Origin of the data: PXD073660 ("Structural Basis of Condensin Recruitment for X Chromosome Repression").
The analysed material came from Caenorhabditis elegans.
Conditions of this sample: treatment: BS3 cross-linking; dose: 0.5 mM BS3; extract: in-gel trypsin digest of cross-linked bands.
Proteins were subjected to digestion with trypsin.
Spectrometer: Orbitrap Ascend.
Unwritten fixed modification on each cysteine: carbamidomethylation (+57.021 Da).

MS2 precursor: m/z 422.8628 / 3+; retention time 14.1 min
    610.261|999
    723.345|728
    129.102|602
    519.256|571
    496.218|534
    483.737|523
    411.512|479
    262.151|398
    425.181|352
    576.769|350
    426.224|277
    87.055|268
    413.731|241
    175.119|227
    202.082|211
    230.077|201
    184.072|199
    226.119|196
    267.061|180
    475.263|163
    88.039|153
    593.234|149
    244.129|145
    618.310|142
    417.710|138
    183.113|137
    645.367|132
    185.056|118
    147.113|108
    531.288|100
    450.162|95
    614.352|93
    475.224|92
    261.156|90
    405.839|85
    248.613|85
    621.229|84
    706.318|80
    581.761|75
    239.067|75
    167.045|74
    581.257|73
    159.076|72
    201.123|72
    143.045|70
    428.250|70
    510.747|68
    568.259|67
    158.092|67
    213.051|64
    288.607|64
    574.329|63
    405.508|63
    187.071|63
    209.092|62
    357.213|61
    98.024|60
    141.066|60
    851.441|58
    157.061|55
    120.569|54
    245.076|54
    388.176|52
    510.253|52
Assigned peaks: y1 +R (175.119) | y2 +S (262.151) | y3 +M[Dioxidation] (425.181) | y4 +A (496.218) | y4²⁺ (248.613) | y5 +N (610.261) | y6 +I (723.345) | y7 +K (851.441) | y7²⁺ (426.224) | y8²⁺ +D (483.737) | y9²⁺ +A (519.256) | y10²⁺ +D (576.769) | b2 +ND (230.077) | y1-NH3 (158.092) | y5-NH3 (593.234) | y6-NH3 (706.318) | y7-NH3²⁺ (417.710) | y8-NH3²⁺ (475.224) | y9-H2O²⁺ (510.253) | y9-NH3²⁺ (510.747) | y10-NH3²⁺ (568.259) | b2-NH3 (213.051) | a1 (87.055) | a2 (202.082) | internal DA-CO (159.076) | internal DA (187.071) | internal DK (244.129) | internal DKI (357.213) | internal ADKI (428.250) | immonium D (88.039)
Peptide matches:
#1 NDADKINAM[Dioxidation]SR | high
Modifications: dioxidation on M9; Elemental formula: C48H83N17O21S; Precursor error: -0.3 ppm; Cleavages seen: 10 of 10; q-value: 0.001; Species: Caenorhabditis elegans; Precursor neutral mass: 1265.567 Da; Order not fixed by the main ion series: none